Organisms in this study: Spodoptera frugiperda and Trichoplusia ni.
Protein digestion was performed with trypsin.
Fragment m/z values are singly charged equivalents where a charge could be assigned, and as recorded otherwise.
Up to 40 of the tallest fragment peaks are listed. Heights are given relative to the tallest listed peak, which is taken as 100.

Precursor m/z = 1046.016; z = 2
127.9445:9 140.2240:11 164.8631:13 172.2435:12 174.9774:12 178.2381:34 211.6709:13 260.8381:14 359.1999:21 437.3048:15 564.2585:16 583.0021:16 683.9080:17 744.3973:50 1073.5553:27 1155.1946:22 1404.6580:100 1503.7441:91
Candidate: SSISNVVSEDTLDGTNLPSR (confidence 90%)
PTMs: none | Chemical formula: C85H143N25O36 | Calculated monoisotopic mass: 2090.0128 Da | Precursor neutral mass: 2090.017 Da | Order not fixed by the main ion series: S1-V6, V7-D10, T11-D13, T15-L17, P18-R20
Labelled peaks: 359.1999 y3+; 744.3973 y7+; 1073.5553 y10+; 1404.6580 b14+; 1503.7441 y14+